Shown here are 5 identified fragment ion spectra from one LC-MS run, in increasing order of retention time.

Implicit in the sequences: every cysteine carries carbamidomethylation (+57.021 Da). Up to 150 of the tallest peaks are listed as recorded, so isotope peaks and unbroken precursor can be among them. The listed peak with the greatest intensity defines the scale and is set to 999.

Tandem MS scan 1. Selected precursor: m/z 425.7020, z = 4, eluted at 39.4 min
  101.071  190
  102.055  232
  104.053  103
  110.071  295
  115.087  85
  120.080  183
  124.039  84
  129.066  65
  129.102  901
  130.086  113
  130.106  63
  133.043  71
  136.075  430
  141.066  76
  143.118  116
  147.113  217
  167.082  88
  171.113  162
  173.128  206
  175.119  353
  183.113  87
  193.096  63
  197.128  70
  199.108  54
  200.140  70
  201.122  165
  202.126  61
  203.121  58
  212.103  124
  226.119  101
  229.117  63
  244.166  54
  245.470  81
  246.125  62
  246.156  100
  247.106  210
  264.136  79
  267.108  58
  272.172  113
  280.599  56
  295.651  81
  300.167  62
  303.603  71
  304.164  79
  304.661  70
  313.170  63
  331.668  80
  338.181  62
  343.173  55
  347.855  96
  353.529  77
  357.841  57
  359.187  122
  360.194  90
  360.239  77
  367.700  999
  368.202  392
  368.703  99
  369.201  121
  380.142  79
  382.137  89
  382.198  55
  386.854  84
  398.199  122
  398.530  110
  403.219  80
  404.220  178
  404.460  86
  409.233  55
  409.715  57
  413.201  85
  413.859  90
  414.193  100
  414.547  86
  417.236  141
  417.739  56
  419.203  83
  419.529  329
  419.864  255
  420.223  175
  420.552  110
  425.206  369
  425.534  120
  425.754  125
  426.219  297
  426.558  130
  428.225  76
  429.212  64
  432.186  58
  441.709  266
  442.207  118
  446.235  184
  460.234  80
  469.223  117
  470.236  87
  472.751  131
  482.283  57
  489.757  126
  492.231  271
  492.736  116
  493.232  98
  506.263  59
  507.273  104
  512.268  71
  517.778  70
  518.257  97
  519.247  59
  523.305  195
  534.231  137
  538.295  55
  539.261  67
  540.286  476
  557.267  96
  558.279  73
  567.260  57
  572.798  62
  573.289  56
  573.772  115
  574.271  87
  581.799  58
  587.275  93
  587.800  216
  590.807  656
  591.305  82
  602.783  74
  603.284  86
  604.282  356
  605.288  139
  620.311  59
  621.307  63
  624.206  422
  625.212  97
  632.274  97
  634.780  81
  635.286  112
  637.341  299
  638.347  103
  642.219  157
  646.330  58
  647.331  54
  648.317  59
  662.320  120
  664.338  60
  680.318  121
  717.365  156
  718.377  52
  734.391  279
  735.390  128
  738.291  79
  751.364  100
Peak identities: 175.119 y1 +R, 360.239 y3 +GK, 637.341 y5 +NY, 734.391 y6 +P, 367.700 y6++, 245.470 y6+++, 417.236 y7++ +V, 353.529 y9+++ +PQ, 642.219 b5, 620.311 y5-NH3, 717.365 y6-NH3, 359.187 y6-NH3++, 472.751 y8-NH3++, 380.142 b3-H2O, 624.206 b5-H2O, 102.055 a1, 382.137 int HED, 432.186 int PNYG, 101.071 immonium Q, 104.053 immonium M, 110.071 immonium H, 136.075 immonium Y, 368.202 y6++ 13C, 368.703 y6++ 13C2, 417.739 y7++ 13C, 625.212 b5-H2O 13C, 638.347 y5 13C, 735.390 y6 13C
Best hit: EMHEDPQVPNYGKR
Est. probability: 99%
Modified residues: none
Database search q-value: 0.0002

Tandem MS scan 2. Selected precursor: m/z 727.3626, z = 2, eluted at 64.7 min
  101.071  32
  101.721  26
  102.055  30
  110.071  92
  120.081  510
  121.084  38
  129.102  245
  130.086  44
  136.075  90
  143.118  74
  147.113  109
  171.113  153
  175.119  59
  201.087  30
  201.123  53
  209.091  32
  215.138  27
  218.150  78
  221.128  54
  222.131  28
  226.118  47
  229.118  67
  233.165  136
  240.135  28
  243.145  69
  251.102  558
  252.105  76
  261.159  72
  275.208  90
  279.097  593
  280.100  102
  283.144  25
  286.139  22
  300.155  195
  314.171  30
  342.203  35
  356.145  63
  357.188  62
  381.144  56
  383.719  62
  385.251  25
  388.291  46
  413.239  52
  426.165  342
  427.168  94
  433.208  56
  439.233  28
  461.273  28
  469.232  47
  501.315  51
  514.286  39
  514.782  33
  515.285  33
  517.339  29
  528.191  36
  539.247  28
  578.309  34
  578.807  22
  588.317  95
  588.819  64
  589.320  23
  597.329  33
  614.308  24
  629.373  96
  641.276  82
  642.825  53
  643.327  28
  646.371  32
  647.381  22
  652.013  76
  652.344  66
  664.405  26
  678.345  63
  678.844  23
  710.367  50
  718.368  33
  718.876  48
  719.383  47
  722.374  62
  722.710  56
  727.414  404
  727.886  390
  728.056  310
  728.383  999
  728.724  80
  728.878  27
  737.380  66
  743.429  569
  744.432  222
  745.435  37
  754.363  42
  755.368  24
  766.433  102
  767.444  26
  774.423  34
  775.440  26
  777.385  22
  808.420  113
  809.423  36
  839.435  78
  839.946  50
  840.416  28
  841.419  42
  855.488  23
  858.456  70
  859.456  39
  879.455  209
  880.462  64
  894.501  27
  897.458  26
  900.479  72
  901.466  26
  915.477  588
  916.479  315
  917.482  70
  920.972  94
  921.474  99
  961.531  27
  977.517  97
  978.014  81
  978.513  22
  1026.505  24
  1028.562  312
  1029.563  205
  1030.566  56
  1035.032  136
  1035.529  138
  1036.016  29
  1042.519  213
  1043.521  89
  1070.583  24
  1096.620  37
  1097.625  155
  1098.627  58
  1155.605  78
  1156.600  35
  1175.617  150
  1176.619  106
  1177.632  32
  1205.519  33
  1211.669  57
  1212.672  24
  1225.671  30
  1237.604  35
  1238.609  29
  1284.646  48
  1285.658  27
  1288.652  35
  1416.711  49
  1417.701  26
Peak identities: 147.113 y1 +K, 275.208 y2 +K, 388.291 y3 +I, 517.339 y4 +E, 646.371 y5 +E, 743.429 y6 +P, 858.456 y7 +D, 915.477 y8 +G, 1028.562 y9 +L, 588.317 y10++ +F, 279.097 b2 +DY, 426.165 b3 +F, 539.247 b4 +L, 129.102 y1-H2O, 130.086 y1-NH3, 897.458 y8-H2O, 251.102 a2, 233.165 int FL-CO, 261.159 int FL, 286.139 int LGD, 356.145 int PEE, 433.208 int FLGD, 469.232 int PEEI, 102.055 immonium E, 120.081 immonium F, 136.075 immonium Y, 121.084 immonium F 13C, 252.105 a2 13C, 280.100 b2 13C, 427.168 b3 13C, 588.819 y10++ 13C, 589.320 y10++ 13C2, 647.381 y5 13C, 744.432 y6 13C, 745.435 y6 13C2, 859.456 y7 13C, 916.479 y8 13C, 917.482 y8 13C2, 1029.563 y9 13C, 1030.566 y9 13C2
Best hit: DYFLGDPEEIKK
Est. probability: 99%
Modified residues: none
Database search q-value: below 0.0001
Apparently also in the isolation window: VAELYAAFEKDAK (2+), giving 171.113 b2, 218.150 y2, 300.155 b3, 413.239 b4, 461.273 y4, 737.380 y6, 808.420 y7, 879.455 y8, 1042.519 y9, 1155.605 y10, 1237.604 b11, 1284.646 y11

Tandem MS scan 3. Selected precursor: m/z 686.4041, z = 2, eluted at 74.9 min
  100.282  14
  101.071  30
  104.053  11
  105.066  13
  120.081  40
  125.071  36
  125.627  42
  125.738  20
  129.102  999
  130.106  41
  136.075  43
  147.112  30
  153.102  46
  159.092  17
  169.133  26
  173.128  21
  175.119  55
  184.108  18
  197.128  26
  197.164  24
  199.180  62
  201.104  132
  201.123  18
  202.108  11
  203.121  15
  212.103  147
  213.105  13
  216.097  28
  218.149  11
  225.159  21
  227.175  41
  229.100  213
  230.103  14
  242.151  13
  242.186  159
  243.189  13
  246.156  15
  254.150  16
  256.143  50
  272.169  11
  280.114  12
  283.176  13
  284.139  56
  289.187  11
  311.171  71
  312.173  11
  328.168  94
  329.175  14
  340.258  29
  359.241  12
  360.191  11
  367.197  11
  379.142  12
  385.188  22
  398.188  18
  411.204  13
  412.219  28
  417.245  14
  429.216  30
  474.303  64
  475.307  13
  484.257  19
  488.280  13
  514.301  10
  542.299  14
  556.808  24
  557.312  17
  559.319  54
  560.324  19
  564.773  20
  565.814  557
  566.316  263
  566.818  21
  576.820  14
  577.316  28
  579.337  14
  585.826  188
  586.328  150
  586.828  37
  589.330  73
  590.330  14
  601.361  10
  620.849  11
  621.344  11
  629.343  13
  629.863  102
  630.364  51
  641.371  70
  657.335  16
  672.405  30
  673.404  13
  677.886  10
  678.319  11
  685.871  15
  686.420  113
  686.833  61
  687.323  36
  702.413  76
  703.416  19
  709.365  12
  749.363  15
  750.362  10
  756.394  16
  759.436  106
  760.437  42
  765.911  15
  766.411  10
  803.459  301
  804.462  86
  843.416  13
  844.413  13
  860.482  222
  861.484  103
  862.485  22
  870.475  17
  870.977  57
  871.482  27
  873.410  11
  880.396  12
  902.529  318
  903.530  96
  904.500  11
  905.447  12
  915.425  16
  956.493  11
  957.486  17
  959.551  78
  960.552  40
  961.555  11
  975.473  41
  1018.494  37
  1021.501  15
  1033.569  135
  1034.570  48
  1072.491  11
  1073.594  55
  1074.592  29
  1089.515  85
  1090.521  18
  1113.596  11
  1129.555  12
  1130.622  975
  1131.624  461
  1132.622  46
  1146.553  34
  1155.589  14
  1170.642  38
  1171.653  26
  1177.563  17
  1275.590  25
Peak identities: 175.119 y1 +R, 474.303 y4 +SVL, 589.330 y5 +D, 702.413 y6 +L, 803.459 y7 +T, 902.529 y8 +V, 1033.569 y9 +M, 1130.622 y10 +P, 565.814 y10++, 629.863 y11++ +K, 242.186 b2 +LK, 1113.596 y10-NH3, 556.808 y10-H2O++, 225.159 b2-NH3, 677.886 precursor-NH3++, 201.104 int PM-CO, 229.100 int PM, 328.168 int PMV, 429.216 int PMVT, 542.299 int PMVTL, 104.053 immonium M, 202.108 int PM-CO 13C, 230.103 int PM 13C, 243.189 b2 13C, 475.307 y4 13C, 557.312 y10-H2O++ 13C, 566.316 y10++ 13C, 566.818 y10++ 13C2, 590.330 y5 13C, 630.364 y11++ 13C, 703.416 y6 13C, 804.462 y7 13C, 903.530 y8 13C, 1034.570 y9 13C, 1131.624 y10 13C, 1132.622 y10 13C2
Best hit: LKPMVTLDSVLR
Est. probability: 99%
Modified residues: none
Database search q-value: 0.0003
Apparently also in the isolation window: LSPNVTSIAEIAR (2+), giving 201.123 b2, 246.156 y2, 359.241 y3, 412.219 b4, 488.280 y4, 559.319 y5, 672.405 y6, 759.436 y7, 860.482 y8, 959.551 y9, 1073.594 y10, 1170.642 y11

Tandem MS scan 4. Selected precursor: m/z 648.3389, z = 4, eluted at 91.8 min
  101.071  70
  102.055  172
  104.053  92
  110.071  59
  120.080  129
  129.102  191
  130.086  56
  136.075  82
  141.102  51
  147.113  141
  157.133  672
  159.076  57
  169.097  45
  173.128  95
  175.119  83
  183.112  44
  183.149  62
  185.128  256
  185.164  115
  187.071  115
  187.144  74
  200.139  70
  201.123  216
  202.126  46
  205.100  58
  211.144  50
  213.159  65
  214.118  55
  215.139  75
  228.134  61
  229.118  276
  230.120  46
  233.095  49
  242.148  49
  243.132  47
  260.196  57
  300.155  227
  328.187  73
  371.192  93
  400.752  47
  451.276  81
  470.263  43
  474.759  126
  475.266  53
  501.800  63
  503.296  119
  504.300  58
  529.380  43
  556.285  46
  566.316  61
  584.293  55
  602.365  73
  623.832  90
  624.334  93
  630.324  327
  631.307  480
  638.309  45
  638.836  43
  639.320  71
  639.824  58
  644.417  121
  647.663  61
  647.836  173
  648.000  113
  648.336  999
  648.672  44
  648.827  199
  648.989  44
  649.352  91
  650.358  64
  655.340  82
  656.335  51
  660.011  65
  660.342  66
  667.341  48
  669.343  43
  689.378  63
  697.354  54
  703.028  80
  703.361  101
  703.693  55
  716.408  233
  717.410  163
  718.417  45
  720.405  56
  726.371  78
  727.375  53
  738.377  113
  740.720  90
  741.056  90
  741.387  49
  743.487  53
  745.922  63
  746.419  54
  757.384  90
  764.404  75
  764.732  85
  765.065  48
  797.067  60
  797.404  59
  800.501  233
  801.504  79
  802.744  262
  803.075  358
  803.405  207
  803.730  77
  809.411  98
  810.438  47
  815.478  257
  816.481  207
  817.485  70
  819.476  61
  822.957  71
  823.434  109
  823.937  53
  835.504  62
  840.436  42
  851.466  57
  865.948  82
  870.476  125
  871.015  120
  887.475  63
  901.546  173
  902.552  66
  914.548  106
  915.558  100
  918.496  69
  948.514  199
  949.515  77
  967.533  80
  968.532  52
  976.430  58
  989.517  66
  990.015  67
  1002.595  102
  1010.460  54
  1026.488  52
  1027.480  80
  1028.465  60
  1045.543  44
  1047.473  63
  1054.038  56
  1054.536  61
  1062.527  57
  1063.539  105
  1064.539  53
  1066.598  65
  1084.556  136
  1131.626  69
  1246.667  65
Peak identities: 175.119 y1 +R, 529.380 y4 +IIK, 644.417 y5 +D, 743.487 y6 +V, 800.501 y7 +G, 400.752 y7++, 901.546 y8 +T, 451.276 y8++, 1002.595 y9 +T, 501.800 y9++, 1131.626 y10 +E, 566.316 y10++, 1246.667 y11 +D, 623.832 y11++, 823.434 y15++, 887.475 y16++ +K, 989.517 y18++ +GF, 660.011 y18+++, 1054.038 y19++ +E, 703.028 y19+++, 740.720 y20+++ +L, 764.404 y21+++ +A, 802.744 y22+++ +D, 840.436 y23+++ +L, 185.128 b2 +AL, 300.155 b3 +D, 371.192 b4 +A, 200.139 y3-NH3++, 157.133 a2, 648.336 precursor++++, 328.187 int VDI, 102.055 immonium E, 120.080 immonium F, 624.334 y11++ 13C, 660.342 y18+++ 13C, 703.361 y19+++ 13C, 703.693 y19+++ 13C2, 741.056 y20+++ 13C, 741.387 y20+++ 13C2, 764.732 y21+++ 13C, 765.065 y21+++ 13C2, 801.504 y7 13C, 803.075 y22+++ 13C, 803.405 y22+++ 13C2, 823.937 y15++ 13C, 902.552 y8 13C, 990.015 y18++ 13C, 1054.536 y19++ 13C
Best hit: ALDALEGFKGDNIDETTGVDIIKR
Est. probability: 99%
Modified residues: none
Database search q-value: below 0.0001
Apparently also in the isolation window: VELQNAANGEVVNVGWIK (3+), giving 147.113 y1, 229.118 b2, 260.196 y2, 470.263 b4, 503.296 y4, 602.365 y5, 655.340 b6, 716.408 y6, 815.478 y7, 914.548 y8, 1026.488 b10

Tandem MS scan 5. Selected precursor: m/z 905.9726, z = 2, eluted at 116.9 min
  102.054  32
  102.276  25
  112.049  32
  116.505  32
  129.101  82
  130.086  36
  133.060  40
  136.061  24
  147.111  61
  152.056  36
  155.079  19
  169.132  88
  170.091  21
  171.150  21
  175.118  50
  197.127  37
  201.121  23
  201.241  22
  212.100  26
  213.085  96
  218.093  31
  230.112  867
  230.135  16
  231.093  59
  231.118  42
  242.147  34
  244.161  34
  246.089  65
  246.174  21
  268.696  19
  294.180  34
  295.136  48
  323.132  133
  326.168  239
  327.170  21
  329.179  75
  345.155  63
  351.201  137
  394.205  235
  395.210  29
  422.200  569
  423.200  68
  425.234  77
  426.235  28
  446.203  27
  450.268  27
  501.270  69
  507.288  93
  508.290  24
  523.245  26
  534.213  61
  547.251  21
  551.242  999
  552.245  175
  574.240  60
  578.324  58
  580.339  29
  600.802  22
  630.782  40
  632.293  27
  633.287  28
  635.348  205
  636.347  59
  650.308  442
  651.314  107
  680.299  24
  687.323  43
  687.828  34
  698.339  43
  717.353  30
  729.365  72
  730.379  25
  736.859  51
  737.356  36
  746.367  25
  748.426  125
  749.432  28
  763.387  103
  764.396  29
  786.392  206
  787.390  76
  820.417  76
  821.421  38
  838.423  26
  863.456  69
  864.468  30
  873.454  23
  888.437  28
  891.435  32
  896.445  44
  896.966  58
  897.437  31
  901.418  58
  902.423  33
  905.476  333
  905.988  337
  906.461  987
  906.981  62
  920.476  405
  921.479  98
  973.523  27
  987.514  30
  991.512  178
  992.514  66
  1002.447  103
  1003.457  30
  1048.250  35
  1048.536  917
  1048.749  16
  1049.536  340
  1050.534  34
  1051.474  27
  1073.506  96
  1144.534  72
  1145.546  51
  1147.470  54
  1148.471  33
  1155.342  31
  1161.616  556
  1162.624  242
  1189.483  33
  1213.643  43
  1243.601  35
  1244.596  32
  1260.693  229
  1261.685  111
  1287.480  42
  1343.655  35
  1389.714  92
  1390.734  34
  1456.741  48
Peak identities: 147.111 y1 +K, 294.180 y2 +F, 351.201 y3 +G, 450.268 y4 +V, 507.288 y5 +G, 578.324 y6 +A, 635.348 y7 +G, 748.426 y8 +I, 863.456 y9 +D, 920.476 y10 +G, 991.512 y11 +A, 1048.536 y12 +G, 1161.616 y13 +I, 1260.693 y14 +V, 1389.714 y15 +E, 323.132 b3 +[Gln->pyro-Glu]-QNP, 422.200 b4 +V, 551.242 b5 +E, 650.308 b6 +V, 763.387 b7 +I, 820.417 b8 +G, 129.101 y1-H2O, 130.086 y1-NH3, 534.213 b5-NH3, 632.293 b6-H2O, 633.287 b6-NH3, 746.367 b7-NH3, 1343.655 b15-H2O, 295.136 a3, 394.205 a4, 523.245 a5, 896.966 precursor-H2O++, 169.132 int PV-CO, 197.127 int PV, 212.100 int NP, 242.147 int IGA, 326.168 int PVE, 425.234 int PVEV, 102.054 immonium E, 327.170 int PVE 13C, 395.210 a4 13C, 423.200 b4 13C, 426.235 int PVEV 13C, 508.290 y5 13C, 552.245 b5 13C, 636.347 y7 13C, 651.314 b6 13C, 749.432 y8 13C, 764.396 b7 13C, 821.421 b8 13C, 864.468 y9 13C, 921.479 y10 13C, 992.514 y11 13C, 1049.536 y12 13C, 1050.534 y12 13C2, 1162.624 y13 13C
Best hit: [Gln->pyro-Glu]-QNPVEVIGAGDIGAGVGFK
Est. probability: 99%
Modified residues: cyclisation to pyroglutamate on the N-terminus
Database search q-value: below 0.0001

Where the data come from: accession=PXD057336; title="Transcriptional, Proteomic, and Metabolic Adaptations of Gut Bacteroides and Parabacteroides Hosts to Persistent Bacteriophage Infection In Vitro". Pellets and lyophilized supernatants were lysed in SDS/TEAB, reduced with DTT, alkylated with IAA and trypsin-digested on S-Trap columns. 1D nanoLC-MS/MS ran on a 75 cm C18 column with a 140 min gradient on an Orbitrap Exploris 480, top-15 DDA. The protease here was trypsin. The mass spectrometer used was Orbitrap Exploris 480, with HCD as the fragmentation method.